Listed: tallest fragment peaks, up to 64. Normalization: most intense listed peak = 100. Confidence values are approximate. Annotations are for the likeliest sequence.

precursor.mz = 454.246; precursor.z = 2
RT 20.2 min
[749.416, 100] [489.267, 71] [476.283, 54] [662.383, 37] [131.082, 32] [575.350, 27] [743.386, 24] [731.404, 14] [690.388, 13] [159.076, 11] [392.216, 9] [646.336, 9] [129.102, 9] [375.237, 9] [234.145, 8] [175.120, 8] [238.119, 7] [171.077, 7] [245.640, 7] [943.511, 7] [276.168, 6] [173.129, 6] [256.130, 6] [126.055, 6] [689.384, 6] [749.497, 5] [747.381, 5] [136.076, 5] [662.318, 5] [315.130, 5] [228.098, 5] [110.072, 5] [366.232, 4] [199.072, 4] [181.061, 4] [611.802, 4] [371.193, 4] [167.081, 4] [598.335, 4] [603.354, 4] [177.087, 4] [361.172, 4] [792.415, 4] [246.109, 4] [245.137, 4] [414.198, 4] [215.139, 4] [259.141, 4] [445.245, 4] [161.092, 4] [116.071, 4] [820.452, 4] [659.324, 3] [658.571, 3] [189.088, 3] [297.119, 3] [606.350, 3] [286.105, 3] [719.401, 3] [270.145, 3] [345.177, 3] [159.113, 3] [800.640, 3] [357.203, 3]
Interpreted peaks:
- 749.416: y7+
- 476.283: y4+
- 662.383: y6+
- 131.082: a2+
- 575.350: y5+
- 731.404: y7-H2O+
- 159.076: b2+
- 375.237: y3+
- 175.120: y1+
- 276.168: y2+
- 315.130: b4-H2O+
- 228.098: b3-H2O+
- 246.109: b3+
- 414.198: b5-H2O+
- 259.141: y2-NH3+
- 445.245: precursor-H2O++
- 820.452: y8+
- 345.177: int(ASSV)
Match: SASSVTVTR [very strong, 99%]
Share of listed intensity explained: 51%
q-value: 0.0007
Species: Homo sapiens
Measured neutral mass: 906.477 Da

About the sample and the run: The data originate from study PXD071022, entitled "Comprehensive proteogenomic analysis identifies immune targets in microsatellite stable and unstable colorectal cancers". Origin (species): Homo sapiens. Sample details: material: primary tumor tissue (colon); clinical group: colorectal adenocarcinoma; extract: HLA class I peptides (W6/32 immunoprecipitation). Measurement was carried out with no protease digestion. Which instrument? Orbitrap Ascend.